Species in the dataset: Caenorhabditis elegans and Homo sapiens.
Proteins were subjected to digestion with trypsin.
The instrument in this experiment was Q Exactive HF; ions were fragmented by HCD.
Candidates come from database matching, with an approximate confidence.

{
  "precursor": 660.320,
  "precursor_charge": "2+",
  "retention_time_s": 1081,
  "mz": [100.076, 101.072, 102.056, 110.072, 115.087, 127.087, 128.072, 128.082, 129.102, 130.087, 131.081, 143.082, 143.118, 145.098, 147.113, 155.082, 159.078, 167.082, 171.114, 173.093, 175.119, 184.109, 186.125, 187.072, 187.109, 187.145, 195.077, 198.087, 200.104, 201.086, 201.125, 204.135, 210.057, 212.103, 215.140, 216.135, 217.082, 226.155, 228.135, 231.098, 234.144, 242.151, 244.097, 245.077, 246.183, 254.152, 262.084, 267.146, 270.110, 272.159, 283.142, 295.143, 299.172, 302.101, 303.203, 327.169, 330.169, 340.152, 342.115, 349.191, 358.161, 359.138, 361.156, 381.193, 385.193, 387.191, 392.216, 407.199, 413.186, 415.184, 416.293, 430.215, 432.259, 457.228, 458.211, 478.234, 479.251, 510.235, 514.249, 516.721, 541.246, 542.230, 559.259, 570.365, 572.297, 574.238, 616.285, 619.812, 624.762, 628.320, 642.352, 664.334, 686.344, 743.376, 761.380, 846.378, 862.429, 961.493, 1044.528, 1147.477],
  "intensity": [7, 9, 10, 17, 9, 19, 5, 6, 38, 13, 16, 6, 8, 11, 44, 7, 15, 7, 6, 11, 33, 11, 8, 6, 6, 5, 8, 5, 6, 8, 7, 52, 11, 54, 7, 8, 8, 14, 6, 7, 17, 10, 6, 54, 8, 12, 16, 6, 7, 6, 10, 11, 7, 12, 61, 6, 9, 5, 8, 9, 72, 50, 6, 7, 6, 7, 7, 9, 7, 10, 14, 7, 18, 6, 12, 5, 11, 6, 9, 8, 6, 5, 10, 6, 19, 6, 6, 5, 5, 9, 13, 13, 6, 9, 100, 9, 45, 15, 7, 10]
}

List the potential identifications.
#1 PNM[Oxidation]VTPGQSSASK (0.99)

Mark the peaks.
imm Q = 101.07, y1-H2O = 129.10, y1-NH3 = 130.09, y1 = 147.11, a2 = 184.11, b2-NH3 = 195.08, b2 = 212.10, y2-H2O = 216.14, y2 = 234.14, internal-PGQ = 283.14, b3-CH4SO = 295.14, b3-NH3 = 342.12, b3 = 359.14, internal-NM[Oxidation]V = 361.16, y8++ = 381.19, y4 = 392.22, a4 = 430.22, b4 = 458.21, y5 = 479.25, b5-H2O = 541.25, b5-NH3 = 542.23, b5 = 559.26, precursor-CH4SO++ = 628.32, y7 = 664.33, y8-H2O = 743.38, y8 = 761.38, y9 = 862.43, y10 = 961.49, y11-CH4SO = 1044.53

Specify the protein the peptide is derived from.
Fructose-bisphosphate aldolase 2 (aldo-2, P46563, Caenorhabditis elegans), residues 234 to 246.

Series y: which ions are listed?
y1, y2, y4, y5, y7, y8, y9 and y10.

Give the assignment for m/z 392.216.
m/z 392.216, ion y4, the last 4 residues (SASK), charge 1+.

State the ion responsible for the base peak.
m/z 761.380, ion y8, the last 8 residues (PGQSSASK), charge 1+.